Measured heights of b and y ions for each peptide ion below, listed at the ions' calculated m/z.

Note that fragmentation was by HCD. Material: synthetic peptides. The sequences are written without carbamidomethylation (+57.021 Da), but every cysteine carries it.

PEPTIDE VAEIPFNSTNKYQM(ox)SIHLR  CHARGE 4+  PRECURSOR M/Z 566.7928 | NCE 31
- 171.113  485 "b2"
- 175.119  80 "y1"
- 213.135  8 "y3 2+"
- 258.143  5 "y6 3+"
- 288.203  50 "y2"
- 300.155  433 "b3"
- 386.710  6 "y6 2+"
- 413.239  48 "b4"
- 425.262  135 "y3"
- 450.740  10 "y7 2+"
- 498.589  18 "y12 3+"
- 510.292  9 "b5"
- 532.271  37 "y8 2+"
- 536.603  16 "y13 3+"
- 538.346  30 "y4"
- 585.626  30 "y14 3+"
- 596.319  40 "y9 2+"
- 617.977  999 "y15 3+"
- 625.378  101 "y5"
- 653.340  81 "y10 2+"
- 655.672  87 "y16 3+"
- 703.864  96 "y11 2+"
- 747.380  173 "y12 2+"
- 772.413  213 "y6"
- 804.402  513 "y13 2+"
- 877.936  282 "y14 2+"
- 900.472  72 "y7"
- 926.462  409 "y15 2+"
- 983.004  10 "y16 2+"
- 1063.535  66 "y8"

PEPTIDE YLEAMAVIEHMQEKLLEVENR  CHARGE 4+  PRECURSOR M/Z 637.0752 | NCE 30
- 277.155  792 "b2"
- 418.204  149 "y3"
- 517.273  138 "y4"
- 646.315  450 "y5"
- 646.675  327 "y16 3+"
- 690.355  447 "y17 3+"
- 714.034  532 "y18 3+"
- 757.049  807 "y19 3+"
- 759.400  423 "y6"
- 763.393  321 "y12 2+"
- 827.914  471 "y13 2+"
- 872.484  230 "y7"
- 884.457  999 "y14 2+"
- 933.991  627 "y15 2+"
- 969.509  595 "y16 2+"
- 1035.030  328 "y17 2+"
- 1070.548  139 "y18 2+"

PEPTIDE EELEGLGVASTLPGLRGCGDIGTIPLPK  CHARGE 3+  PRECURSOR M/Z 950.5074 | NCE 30
- 147.113  75 "y1"
- 244.166  999 "y2"
- 259.092  549 "b2"
- 372.177  190 "b3"
- 454.302  831 "y4"
- 501.219  72 "b4"
- 558.241  144 "b5"
- 567.386  45 "y5"
- 671.325  104 "b6"
- 692.374  32 "y13 2+"
- 725.456  29 "y7"
- 728.346  97 "b7"
- 777.427  35 "y15 2+"
- 825.953  481 "y16 2+"
- 827.415  83 "b8"
- 838.540  114 "y8"
- 882.495  142 "y17 2+"
- 898.452  38 "b9"
- 920.467  27 "b18 2+"
- 933.019  129 "y18 2+"
- 976.535  387 "y19 2+"
- 1012.054  812 "y20 2+"
- 1061.588  185 "y21 2+"
- 1090.099  861 "y22 2+"
- 1146.641  104 "y23 2+"
- 1175.152  354 "y24 2+"
- 1198.610  33 "b24 2+"
- 1239.673  146 "y25 2+"
- 1296.215  53 "y26 2+"
- 1650.900  40 "y16"

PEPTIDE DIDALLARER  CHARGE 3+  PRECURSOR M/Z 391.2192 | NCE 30
- 175.119  133 "y1"
- 229.118  56 "b2"
- 266.154  11 "y4 2+"
- 304.162  13 "y2"
- 322.696  53 "y5 2+"
- 379.238  94 "y6 2+"
- 414.756  481 "y7 2+"
- 472.270  999 "y8 2+"
- 528.812  9 "y9 2+"
- 531.300  36 "y4"
- 644.384  28 "y5"

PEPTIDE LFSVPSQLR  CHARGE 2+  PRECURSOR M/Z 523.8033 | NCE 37
- 175.119  196 "y1"
- 261.160  226 "b2"
- 288.203  49 "y2"
- 300.677  70 "y5 2+"
- 348.192  114 "b3"
- 416.262  14 "y3"
- 503.294  39 "y4"
- 600.346  999 "y5"
- 699.415  83 "y6"
- 786.447  645 "y7"
- 933.515  80 "y8"

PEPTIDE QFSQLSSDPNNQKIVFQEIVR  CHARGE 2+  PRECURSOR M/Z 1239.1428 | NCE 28
- 175.119  187 "y1"
- 274.187  46 "y2"
- 276.134  39 "b2"
- 363.166  42 "b3"
- 387.271  90 "y3"
- 491.225  151 "b4"
- 516.314  76 "y4"
- 604.309  202 "b5"
- 644.373  159 "y5"
- 691.341  109 "b6"
- 778.373  40 "b7"
- 791.441  507 "y6"
- 792.946  739 "y13 2+"
- 850.460  41 "y14 2+"
- 890.509  466 "y7"
- 893.400  914 "b8"
- 893.976  39 "y15 2+"
- 937.492  172 "y16 2+"
- 994.034  140 "y17 2+"
- 1003.594  235 "y8"
- 1058.063  120 "y18 2+"
- 1101.579  323 "y19 2+"
- 1104.496  28 "b10"
- 1131.688  159 "y9"
- 1259.747  85 "y10"
- 1373.790  34 "y11"
- 1474.692  30 "b13"
- 1584.886  999 "y13"
- 1587.776  47 "b14"
- 1686.845  31 "b15"
- 1699.913  40 "y14"

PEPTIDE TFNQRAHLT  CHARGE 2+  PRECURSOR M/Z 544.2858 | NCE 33
- 120.066  30 "y1"
- 221.126  999 "y4 2+"
- 233.150  106 "y2"
- 249.123  148 "b2"
- 324.167  9 "b5 2+"
- 363.166  20 "b3"
- 370.208  44 "y3"
- 428.215  439 "b7 2+"
- 441.246  16 "y4"
- 484.757  81 "b8 2+"
- 491.225  14 "b4"
- 493.762  100 "y8 2+"
- 597.347  73 "y5"
- 647.326  122 "b5"
- 718.363  225 "b6"
- 725.405  96 "y6"
- 839.448  476 "y7"
- 855.422  462 "b7"
- 986.517  41 "y8"

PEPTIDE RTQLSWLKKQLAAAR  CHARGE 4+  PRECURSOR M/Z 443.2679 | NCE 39
- 175.119  304 "y1"
- 193.611  61 "b3 2+"
- 194.619  4 "y4 2+"
- 246.156  100 "y2"
- 250.153  4 "b4 2+"
- 258.156  226 "b2"
- 293.669  40 "b5 2+"
- 315.190  4 "y6 2+"
- 317.193  345 "y3"
- 379.238  82 "y7 2+"
- 381.233  6 "b9 3+"
- 386.215  999 "b3"
- 388.230  513 "y4"
- 395.580  3 "y10 3+"
- 443.285  165 "y8 2+"
- 485.293  5 "b12 3+"
- 499.299  232 "b4"
- 499.827  63 "y9 2+"
- 501.314  288 "y5"
- 571.346  10 "b9 2+"
- 586.331  207 "b5"
- 592.867  25 "y10 2+"
- 629.373  342 "y6"
- 635.375  13 "b10 2+"
- 636.383  37 "y11 2+"
- 757.468  351 "y7"
- 772.410  48 "b6"
- 885.563  142 "y8"
- 998.647  48 "y9"
- 1013.589  17 "b8"

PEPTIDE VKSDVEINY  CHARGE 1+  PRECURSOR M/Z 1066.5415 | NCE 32
- 228.171  359 "b2"
- 296.124  189 "y2"
- 315.203  167 "b3"
- 409.208  73 "y3"
- 430.230  789 "b4"
- 529.298  390 "b5"
- 658.341  999 "b6"
- 771.425  851 "b7"
- 885.468  332 "b8"
- 967.473  90 "y8"